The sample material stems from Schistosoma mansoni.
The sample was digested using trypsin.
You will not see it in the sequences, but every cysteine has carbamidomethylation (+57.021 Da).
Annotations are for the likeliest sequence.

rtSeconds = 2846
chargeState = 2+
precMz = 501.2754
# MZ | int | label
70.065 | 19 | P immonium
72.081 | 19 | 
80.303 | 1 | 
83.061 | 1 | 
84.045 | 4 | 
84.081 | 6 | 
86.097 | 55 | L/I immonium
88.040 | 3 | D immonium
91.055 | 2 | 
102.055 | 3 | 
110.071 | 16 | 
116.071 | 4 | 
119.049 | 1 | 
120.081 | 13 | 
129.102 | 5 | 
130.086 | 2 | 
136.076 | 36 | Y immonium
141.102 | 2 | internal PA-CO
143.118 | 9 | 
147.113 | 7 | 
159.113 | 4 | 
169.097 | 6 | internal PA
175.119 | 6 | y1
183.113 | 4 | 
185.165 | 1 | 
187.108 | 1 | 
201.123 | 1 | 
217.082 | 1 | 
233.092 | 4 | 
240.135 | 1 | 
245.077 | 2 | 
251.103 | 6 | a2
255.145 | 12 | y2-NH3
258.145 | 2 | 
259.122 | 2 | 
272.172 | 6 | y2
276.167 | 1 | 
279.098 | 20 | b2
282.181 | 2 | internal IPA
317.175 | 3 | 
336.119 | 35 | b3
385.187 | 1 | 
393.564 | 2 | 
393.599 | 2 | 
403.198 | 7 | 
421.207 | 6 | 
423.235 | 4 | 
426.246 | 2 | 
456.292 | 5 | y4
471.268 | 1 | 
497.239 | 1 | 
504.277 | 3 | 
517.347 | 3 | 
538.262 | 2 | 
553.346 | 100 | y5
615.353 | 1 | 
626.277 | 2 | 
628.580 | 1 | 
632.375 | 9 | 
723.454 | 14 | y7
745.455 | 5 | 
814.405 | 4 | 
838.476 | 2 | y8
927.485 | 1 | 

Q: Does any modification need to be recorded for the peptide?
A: None to report.

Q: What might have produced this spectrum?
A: YDGIPALPR, probability 99%

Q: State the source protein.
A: Uncharacterized protein (G4V9X3), residues 72 to 80.

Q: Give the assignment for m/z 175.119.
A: You are looking at y1 at m/z 175.119, which corresponds to the last residue (R), charge 1+.

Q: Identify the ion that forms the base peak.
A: m/z 553.346 is identified as y5, representing the last 5 residues (PALPR), charge 1+.